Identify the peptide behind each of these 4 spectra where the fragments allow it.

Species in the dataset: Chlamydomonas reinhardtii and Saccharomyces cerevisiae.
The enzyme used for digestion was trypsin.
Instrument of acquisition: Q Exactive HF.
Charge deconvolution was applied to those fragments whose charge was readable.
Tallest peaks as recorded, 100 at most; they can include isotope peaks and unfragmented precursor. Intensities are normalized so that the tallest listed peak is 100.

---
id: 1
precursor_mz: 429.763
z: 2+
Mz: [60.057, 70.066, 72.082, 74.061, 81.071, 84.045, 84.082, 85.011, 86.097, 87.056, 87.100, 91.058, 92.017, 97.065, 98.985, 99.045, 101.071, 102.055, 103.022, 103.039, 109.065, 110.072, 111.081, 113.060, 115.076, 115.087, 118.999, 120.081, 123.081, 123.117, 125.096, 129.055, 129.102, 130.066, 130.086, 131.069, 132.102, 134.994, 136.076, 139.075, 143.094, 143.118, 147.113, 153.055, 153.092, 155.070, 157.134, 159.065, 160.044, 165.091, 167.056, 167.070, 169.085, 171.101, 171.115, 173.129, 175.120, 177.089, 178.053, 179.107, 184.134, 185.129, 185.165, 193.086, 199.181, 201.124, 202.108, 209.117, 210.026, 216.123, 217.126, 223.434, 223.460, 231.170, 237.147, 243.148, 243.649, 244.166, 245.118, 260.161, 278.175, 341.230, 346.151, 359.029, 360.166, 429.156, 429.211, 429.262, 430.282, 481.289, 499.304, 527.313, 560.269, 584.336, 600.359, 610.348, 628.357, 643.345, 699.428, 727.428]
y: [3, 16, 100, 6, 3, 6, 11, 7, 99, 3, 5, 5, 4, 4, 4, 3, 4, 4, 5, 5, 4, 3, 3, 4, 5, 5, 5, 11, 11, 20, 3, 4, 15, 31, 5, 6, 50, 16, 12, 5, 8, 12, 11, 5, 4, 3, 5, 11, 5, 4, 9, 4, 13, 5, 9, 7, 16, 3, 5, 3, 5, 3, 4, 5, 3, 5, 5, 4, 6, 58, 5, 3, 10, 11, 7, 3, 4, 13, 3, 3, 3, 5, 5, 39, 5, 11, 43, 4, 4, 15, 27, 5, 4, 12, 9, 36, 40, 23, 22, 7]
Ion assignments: 72.082: V immonium, 74.061: T immonium, 86.097: L/I immonium, 87.100: L/I immonium isotope, 132.102: y1, 231.170: y2, 341.230: b3, 527.313: b4, 600.359: a5, 610.348: b5-H2O, 628.357: b5, 699.428: a6, 727.428: b6
Best hit: RIAWTVL
Conf.: moderate

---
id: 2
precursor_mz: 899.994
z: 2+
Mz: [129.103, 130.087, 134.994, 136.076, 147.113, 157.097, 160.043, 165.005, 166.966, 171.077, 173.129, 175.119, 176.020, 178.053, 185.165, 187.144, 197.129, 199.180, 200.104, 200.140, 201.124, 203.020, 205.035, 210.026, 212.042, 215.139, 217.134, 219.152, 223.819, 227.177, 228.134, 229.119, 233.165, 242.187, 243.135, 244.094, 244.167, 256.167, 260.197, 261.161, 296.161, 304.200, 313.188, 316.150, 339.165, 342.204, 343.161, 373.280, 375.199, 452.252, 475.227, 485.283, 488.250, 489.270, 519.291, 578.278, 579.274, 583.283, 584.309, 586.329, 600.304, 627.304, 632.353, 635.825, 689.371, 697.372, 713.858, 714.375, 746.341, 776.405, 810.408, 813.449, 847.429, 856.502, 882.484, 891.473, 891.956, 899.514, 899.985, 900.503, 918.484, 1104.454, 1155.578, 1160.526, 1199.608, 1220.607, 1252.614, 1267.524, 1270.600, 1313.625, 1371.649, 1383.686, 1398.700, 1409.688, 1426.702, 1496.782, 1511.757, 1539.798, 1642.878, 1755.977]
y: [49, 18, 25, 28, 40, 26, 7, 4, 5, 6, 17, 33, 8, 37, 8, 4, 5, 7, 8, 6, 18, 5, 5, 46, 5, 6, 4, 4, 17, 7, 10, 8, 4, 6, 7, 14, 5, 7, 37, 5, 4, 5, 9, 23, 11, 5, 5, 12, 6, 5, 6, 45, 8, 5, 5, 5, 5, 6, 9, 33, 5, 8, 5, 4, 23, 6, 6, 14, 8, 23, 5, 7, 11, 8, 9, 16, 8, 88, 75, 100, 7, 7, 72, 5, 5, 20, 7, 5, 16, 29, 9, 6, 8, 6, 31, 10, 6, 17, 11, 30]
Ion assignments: 129.103: a1, 130.087: y1-NH3, 147.113: y1, 157.097: b1, 242.187: y2-H2O, 260.197: y2, 373.280: y3, 475.227: b4, 600.304: b10(2+), 713.858: b12(2+), 813.449: y14-NH3(2+), 891.473: precursor-NH3(2+), 1313.625: b11, 1409.688: b12-NH3, 1426.702: b12, 1539.798: b13, 1642.878: y14
Best hit: [+43.0058]-LFNGPNVREENIILK
Conf.: strong
Molecular formula: C80H131N23O24 | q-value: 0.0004 | Taxon: Saccharomyces cerevisiae

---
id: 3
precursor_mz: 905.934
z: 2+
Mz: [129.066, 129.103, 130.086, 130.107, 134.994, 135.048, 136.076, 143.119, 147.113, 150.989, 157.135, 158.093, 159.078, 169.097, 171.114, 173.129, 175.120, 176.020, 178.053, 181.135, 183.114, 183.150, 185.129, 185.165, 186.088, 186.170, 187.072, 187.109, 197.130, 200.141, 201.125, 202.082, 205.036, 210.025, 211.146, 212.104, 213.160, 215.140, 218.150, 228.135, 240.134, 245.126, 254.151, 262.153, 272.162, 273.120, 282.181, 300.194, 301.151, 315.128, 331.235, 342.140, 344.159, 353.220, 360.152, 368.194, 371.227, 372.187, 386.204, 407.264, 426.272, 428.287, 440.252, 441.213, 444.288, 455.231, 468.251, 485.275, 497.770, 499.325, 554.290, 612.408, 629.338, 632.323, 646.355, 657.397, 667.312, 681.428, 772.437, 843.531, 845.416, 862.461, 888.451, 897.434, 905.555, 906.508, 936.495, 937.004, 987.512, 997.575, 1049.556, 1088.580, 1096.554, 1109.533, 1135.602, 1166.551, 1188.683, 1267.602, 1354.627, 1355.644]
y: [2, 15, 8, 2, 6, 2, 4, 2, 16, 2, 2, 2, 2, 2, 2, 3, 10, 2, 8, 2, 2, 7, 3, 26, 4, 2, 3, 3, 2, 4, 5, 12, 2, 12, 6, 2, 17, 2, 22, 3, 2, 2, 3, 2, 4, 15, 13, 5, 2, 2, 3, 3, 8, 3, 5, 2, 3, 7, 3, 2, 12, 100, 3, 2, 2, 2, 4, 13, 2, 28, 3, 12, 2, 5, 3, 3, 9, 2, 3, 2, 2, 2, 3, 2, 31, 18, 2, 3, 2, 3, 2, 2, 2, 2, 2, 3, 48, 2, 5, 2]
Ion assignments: 129.103: y1-H2O, 130.086: y1-NH3, 130.107: y1-H2O isotope, 136.076: Y immonium, 147.113: y1, 245.126: a3, 273.120: b3, 344.159: b4, 441.213: y3, 667.312: y5, 1109.533: y10, 1166.551: y11, 1267.602: y12, 1354.627: y13
Best hit: GSQAISTGSGALNPEYMK
Conf.: strong
Molecular formula: C76H123N21O28S | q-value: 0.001 | Taxon: Saccharomyces cerevisiae

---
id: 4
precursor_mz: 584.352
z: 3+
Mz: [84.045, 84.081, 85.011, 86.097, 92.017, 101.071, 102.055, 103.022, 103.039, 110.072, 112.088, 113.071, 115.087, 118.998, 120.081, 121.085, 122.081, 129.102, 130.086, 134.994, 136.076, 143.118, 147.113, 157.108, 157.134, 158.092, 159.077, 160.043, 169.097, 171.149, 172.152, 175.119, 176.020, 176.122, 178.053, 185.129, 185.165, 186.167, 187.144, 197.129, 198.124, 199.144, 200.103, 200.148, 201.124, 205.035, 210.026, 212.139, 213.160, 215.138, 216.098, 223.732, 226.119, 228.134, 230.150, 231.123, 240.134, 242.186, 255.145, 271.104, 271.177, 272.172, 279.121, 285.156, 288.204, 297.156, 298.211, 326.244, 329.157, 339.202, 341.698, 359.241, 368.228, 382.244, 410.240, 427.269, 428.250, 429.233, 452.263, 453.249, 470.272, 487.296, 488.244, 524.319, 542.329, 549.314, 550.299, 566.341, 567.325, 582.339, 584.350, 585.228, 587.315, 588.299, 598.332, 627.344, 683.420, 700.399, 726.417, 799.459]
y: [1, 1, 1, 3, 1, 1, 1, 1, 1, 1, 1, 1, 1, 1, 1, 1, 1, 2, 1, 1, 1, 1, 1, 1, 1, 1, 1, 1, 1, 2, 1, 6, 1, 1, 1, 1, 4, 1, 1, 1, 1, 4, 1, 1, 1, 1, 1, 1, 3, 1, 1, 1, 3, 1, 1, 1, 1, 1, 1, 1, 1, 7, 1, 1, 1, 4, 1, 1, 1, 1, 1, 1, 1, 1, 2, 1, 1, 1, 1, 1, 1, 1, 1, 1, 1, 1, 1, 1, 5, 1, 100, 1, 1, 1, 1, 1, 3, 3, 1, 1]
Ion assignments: 84.045: E-H2O immonium, 86.097: L/I immonium, 101.071: Q immonium, 102.055: E immonium, 112.088: R-NH3 immonium, 115.087: a2, 157.108: y1-H2O, 158.092: y1-NH3, 175.119: y1, 176.122: y1 isotope, 271.177: y2-NH3, 285.156: b4, 288.204: y2, 470.272: b10(2+)
Best hit: AAAARQLLGSEALPLLR as its M+1 isotope
Conf.: weak